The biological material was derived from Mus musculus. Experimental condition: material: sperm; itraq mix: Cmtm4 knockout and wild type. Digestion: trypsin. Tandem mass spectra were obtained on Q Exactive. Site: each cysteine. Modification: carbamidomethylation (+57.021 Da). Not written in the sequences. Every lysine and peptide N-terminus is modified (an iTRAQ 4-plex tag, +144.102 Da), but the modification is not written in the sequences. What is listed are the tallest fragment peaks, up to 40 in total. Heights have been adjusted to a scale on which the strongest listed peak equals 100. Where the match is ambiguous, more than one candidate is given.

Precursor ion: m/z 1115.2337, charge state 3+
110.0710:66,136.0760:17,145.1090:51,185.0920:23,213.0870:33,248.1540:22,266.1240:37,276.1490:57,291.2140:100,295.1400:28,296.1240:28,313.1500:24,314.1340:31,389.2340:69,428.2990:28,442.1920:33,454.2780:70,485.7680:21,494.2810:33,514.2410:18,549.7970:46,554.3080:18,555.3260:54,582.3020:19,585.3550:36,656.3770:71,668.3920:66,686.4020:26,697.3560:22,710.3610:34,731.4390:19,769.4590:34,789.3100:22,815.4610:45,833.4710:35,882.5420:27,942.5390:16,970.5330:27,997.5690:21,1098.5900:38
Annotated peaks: 110.0710 (imm(H)), 136.0760 (imm(Y)), 145.1090 (whole tag), 185.0920 (int(PS)), 213.0870 (int(PD)), 248.1540 (a1), 266.1240 (int(HQ)), 276.1490 (b1), 291.2140 (y1), 295.1400 (int(PSQ-H2O)), 296.1240 (int(PDT-H2O)), 313.1500 (int(PSQ)), 314.1340 (int(PDT)), 389.2340 (b2), 442.1920 (int(QPDT)), 454.2780 (y2), 485.7680 (b7 2+), 514.2410 (int(TFHQ)), 549.7970 (b8 2+), 555.3260 (y3), 582.3020 (int(PVTFH)), 585.3550 (b4), 656.3770 (y4), 668.3920 (b5-H2O), 686.4020 (b5), 697.3560 (b11-H2O 2+), 710.3610 (int(PVTFHQ)), 769.4590 (y5), 815.4610 (b6-H2O), 833.4710 (b6), 882.5420 (y6), 942.5390 (a7), 970.5330 (b7), 997.5690 (y7), 1098.5900 (b8)
Candidate sequences: {"MLPVTFHQPDTYVPSQETMDLLTTYK": 0.99}
Elemental formula: C146[13C]6H235N33[15N]2O45S2 | Precursor error: +1.0 ppm | Bond coverage: 14 of 25 | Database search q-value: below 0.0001 | Protein match: Stabilizer of axonemal microtubules 1 (Saxo1, B1AXP3) | Order not fixed by the main ion series: P3-V4, P9-M19